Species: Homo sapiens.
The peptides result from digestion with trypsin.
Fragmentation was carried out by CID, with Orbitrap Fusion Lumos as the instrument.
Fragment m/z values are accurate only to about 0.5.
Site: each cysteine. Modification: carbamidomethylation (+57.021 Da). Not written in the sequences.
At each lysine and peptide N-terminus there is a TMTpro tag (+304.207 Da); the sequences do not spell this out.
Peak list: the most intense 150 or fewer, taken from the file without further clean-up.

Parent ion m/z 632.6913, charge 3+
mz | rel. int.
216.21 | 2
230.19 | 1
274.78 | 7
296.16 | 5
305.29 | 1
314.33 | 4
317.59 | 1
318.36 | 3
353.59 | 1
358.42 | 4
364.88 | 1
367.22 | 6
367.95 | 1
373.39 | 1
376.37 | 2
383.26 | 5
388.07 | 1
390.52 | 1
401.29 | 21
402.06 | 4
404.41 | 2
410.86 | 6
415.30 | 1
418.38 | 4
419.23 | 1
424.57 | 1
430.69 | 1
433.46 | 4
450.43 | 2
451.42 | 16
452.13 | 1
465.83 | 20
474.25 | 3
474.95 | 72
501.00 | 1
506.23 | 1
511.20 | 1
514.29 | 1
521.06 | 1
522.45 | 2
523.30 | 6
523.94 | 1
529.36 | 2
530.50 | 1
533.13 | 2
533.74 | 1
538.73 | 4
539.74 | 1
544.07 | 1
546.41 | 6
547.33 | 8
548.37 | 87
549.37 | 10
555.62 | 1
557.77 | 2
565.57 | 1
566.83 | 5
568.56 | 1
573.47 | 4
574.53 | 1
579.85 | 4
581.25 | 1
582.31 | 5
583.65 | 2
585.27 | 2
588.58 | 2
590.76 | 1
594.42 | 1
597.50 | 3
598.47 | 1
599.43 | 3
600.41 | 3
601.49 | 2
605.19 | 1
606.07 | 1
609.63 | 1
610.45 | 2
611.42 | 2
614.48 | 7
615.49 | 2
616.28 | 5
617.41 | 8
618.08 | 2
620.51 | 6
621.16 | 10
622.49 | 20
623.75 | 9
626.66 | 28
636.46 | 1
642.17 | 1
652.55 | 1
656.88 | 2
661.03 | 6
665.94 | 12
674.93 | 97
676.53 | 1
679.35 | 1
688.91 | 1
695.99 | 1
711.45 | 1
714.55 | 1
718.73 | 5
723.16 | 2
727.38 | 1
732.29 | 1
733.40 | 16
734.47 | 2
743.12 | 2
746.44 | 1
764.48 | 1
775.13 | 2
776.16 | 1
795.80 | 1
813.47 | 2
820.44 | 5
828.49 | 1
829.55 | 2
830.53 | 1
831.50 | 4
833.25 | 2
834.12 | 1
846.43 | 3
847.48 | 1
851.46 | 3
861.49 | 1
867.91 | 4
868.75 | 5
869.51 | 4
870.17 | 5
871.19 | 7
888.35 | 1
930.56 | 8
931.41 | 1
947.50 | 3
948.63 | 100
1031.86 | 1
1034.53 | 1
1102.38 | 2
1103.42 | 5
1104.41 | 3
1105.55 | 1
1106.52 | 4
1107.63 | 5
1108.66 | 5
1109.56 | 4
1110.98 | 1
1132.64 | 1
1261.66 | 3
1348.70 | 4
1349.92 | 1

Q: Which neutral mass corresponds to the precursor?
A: M = (m/z − 1.00728) × 3 = 1895.052 Da.

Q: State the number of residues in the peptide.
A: It contains 12 residues.

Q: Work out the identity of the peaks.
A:
451.42: y1
548.37: y2
274.78: y2^2
851.46: y5
582.31: y8^2
733.40: b4
1261.66: b9
1348.70: b10
674.93: b10^2
622.49: b9-H2O^2
665.94: b10-H2O^2
465.83: b6-H2O^2 or y6-H2O^2
474.95: y6^2 or b6^2
930.56: b6-H2O or y6-H2O
948.63: y6 or b6
626.66: precursor-H2O^3
549.37: y2 isotope
734.47: b4 isotope

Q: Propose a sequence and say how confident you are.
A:
#1 VETVSQPSESPK - very strong

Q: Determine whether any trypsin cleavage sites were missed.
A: None.